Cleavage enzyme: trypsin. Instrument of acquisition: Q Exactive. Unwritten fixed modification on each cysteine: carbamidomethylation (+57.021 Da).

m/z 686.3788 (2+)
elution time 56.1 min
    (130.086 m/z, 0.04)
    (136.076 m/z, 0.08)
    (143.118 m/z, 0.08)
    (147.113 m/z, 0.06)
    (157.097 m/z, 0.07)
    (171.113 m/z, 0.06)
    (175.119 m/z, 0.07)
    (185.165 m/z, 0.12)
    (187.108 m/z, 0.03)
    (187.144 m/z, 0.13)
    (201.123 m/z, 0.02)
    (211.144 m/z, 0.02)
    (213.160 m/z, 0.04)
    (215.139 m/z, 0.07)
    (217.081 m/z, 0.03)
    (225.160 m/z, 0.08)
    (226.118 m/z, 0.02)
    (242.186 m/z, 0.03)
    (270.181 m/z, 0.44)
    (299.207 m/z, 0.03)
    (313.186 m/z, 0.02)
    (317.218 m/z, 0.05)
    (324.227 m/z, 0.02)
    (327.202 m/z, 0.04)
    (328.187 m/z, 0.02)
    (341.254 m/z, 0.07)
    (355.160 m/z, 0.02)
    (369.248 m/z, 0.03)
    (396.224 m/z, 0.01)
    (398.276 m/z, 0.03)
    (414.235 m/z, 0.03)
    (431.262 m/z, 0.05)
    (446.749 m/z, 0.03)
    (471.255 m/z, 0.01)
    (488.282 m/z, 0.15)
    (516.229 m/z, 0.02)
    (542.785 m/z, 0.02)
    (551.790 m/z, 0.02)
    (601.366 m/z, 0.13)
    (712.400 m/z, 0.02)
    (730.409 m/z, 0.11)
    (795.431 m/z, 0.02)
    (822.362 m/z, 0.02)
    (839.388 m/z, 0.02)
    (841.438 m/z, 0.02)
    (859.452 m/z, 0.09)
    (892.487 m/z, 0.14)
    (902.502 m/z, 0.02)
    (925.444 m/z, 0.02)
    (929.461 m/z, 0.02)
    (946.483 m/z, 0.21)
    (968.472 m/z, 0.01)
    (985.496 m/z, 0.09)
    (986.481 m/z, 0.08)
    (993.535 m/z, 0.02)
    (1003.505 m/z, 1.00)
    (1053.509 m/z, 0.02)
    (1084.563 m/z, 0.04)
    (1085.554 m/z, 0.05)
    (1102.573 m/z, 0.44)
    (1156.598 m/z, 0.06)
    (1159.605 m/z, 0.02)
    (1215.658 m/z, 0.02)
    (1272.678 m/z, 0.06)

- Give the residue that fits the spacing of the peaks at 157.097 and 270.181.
  The spacing comes out at 113.084. That corresponds to leucine or isoleucine (L/I), residue mass 113.084.

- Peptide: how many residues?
  Residue count: 14.

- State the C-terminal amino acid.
  That is lysine (K).

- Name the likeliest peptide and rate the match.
  VGIVGSEELGNGLK
Posterior probability: 99%
Other possibilities: none in contention

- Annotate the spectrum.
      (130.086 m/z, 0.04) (y1-NH3+)
    (136.076 m/z, 0.08) (unassigned)
    (143.118 m/z, 0.08) (internal GI-CO)
    (147.113 m/z, 0.06) (y1+)
    (157.097 m/z, 0.07) (b2+)
    (171.113 m/z, 0.06) (internal GI)
    (175.119 m/z, 0.07) (unassigned)
    (185.165 m/z, 0.12) (internal IV-CO)
    (187.108 m/z, 0.03) (unassigned)
    (187.144 m/z, 0.13) (unassigned)
    (201.123 m/z, 0.02) (unassigned)
    (211.144 m/z, 0.02) (unassigned)
    (213.160 m/z, 0.04) (internal IV)
    (215.139 m/z, 0.07) (unassigned)
    (217.081 m/z, 0.03) (internal SE)
    (225.160 m/z, 0.08) (unassigned)
    (226.118 m/z, 0.02) (unassigned)
    (242.186 m/z, 0.03) (a3+)
    (270.181 m/z, 0.44) (b3+)
    (299.207 m/z, 0.03) (y3-H2O+)
    (313.186 m/z, 0.02) (unassigned)
    (317.218 m/z, 0.05) (y3+)
    (324.227 m/z, 0.02) (unassigned)
    (327.202 m/z, 0.04) (internal GIVG)
    (328.187 m/z, 0.02) (unassigned)
    (341.254 m/z, 0.07) (a4+)
    (355.160 m/z, 0.02) (unassigned)
    (369.248 m/z, 0.03) (b4+)
    (396.224 m/z, 0.01) (unassigned)
    (398.276 m/z, 0.03) (unassigned)
    (414.235 m/z, 0.03) (y4-NH3+)
    (431.262 m/z, 0.05) (y4+)
    (446.749 m/z, 0.03) (unassigned)
    (471.255 m/z, 0.01) (y5-NH3+)
    (488.282 m/z, 0.15) (y5+)
    (516.229 m/z, 0.02) (unassigned)
    (542.785 m/z, 0.02) (y11-H2O++)
    (551.790 m/z, 0.02) (y11++)
    (601.366 m/z, 0.13) (y6+)
    (712.400 m/z, 0.02) (y7-H2O+)
    (730.409 m/z, 0.11) (y7+)
    (795.431 m/z, 0.02) (unassigned)
    (822.362 m/z, 0.02) (unassigned)
    (839.388 m/z, 0.02) (unassigned)
    (841.438 m/z, 0.02) (y8-H2O+)
    (859.452 m/z, 0.09) (y8+)
    (892.487 m/z, 0.14) (unassigned)
    (902.502 m/z, 0.02) (unassigned)
    (925.444 m/z, 0.02) (unassigned)
    (929.461 m/z, 0.02) (y9-NH3+)
    (946.483 m/z, 0.21) (y9+)
    (968.472 m/z, 0.01) (unassigned)
    (985.496 m/z, 0.09) (y10-H2O+)
    (986.481 m/z, 0.08) (y10-NH3+)
    (993.535 m/z, 0.02) (unassigned)
    (1003.505 m/z, 1.00) (y10+)
    (1053.509 m/z, 0.02) (unassigned)
    (1084.563 m/z, 0.04) (y11-H2O+)
    (1085.554 m/z, 0.05) (y11-NH3+)
    (1102.573 m/z, 0.44) (y11+)
    (1156.598 m/z, 0.06) (unassigned)
    (1159.605 m/z, 0.02) (unassigned)
    (1215.658 m/z, 0.02) (y12+)
    (1272.678 m/z, 0.06) (y13+)